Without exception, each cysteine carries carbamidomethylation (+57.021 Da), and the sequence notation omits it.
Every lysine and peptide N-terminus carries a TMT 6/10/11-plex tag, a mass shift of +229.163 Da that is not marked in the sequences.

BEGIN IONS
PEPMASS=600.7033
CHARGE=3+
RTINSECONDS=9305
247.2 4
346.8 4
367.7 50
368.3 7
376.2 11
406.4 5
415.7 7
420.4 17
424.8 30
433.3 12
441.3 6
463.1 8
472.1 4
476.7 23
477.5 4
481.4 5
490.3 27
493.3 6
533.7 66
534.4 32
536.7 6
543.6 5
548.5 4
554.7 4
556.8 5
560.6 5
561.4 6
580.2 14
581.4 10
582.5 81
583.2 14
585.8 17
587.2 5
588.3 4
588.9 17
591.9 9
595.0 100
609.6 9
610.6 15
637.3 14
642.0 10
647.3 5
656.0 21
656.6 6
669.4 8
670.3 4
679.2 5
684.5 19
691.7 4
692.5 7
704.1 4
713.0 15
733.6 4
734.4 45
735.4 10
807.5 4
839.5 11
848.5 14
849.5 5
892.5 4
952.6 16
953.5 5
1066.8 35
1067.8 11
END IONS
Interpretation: HLLVFINPFGGK
Reliability: confident, 99%
PTMs: only the fixed ones
Elemental formula: C82[13C]8H140N18[15N]2O18
Calculated monoisotopic mass: 1799.0864 Da
Precursor error: +1.0 ppm
Bond coverage: 8 of 11
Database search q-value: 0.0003
Source protein: Ceramide kinase (CERK, Q8TCT0)
Protein positions: 132-143
Neutral mass: 1799.088 Da
Order taken from the database: H1-V4
What each peak is:
376.2 → y1 +K
433.3 → y2 +G
490.3 → y3 +G
637.3 → y4 +F
734.4 → y5 +P
367.7 → y5^2+
848.5 → y6 +N
424.8 → y6^2+
481.4 → y7^2+ +I
692.5 → b4
346.8 → b4^2+
839.5 → b5 +F
420.4 → b5^2+
952.6 → b6 +I
476.7 → b6^2+
1066.8 → b7 +N
533.7 → b7^2+
582.5 → b8^2+ +P
656.0 → b9^2+ +F
684.5 → b10^2+ +G
713.0 → b11^2+ +G
595.0 → prec-18^3+
735.4 → y5 isotope
849.5 → y6 isotope
953.5 → b6 isotope
1067.8 → b7 isotope

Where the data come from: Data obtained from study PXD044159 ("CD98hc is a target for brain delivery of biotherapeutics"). Sample from Homo sapiens. The protein sample was treated with trypsin for digestion. Mass spectrometer Orbitrap Fusion, fragmentation CID. Fragment m/z values are accurate only to about 0.5.